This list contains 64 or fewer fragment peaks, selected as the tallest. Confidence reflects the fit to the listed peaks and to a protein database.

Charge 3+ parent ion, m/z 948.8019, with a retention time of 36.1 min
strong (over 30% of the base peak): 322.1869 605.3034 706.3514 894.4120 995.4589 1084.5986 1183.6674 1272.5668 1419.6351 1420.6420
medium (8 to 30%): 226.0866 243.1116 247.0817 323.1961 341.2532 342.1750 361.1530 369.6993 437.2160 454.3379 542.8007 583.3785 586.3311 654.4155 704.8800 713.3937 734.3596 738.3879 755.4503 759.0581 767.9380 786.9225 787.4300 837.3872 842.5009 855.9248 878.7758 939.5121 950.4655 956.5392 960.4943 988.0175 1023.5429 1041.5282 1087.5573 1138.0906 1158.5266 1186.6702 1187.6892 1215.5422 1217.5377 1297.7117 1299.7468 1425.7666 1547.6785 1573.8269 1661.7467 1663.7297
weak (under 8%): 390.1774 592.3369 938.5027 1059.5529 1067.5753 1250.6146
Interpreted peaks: 322.1869: y2, 437.2160: y3, 605.3034: y5, 706.3514: y6, 837.3872: y7, 894.4120: y8, 995.4589: y9, 1158.5266: y10, 1215.5422: y11, 1272.5668: y12, 1419.6351: y13, 1661.7467: y15, 341.2532: b3, 454.3379: b4, 583.3785: b5, 654.4155: b6, 842.5009: b8, 956.5392: b9, 1084.5986: b10, 542.8007: b10²⁺, 1183.6674: b11, 592.3369: b11²⁺, 1297.7117: b12, 1425.7666: b13, 713.3937: b13²⁺, 786.9225: b14²⁺, 939.5121: b9-NH3, 1067.5753: b10-NH3, 704.8800: b13-NH3²⁺, 342.1750: int(NQV), 390.1774: int(NQF), 787.4300: b14²⁺ isotope, 1420.6420: y13 isotope
Peptide candidates:
#1 KVLIEATSNQVNQFGGYTGMTPADFR (confidence 0.99)
Formula: C125H194N34O40S
Precursor mass error: -2.6 ppm
Bonds covered: 20 of 25
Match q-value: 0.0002
Protein match: D-tagatose-1,6-bisphosphate aldolase subunit GatZ (gatZ, Q8X7H4)
Location: 40-65
Measured neutral mass: 2843.384 Da

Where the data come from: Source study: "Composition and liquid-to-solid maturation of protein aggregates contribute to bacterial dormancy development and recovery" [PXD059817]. In terms of species, the sample is from Escherichia coli. Cells lysed by homogenizer and sonication; aggregate pellet washed with Triton X-100/deoxycholate, solubilized in 8 M urea, reduced, alkylated, trypsin digested, C18 cleaned; nano-LC C18 reverse phase, Q Exactive HF positive mode DDA top 10. Experimental condition: material: cells; extract: insoluble protein aggregates (detergent-washed pellet). The proteins underwent trypsin digestion. The data come from Q Exactive HF.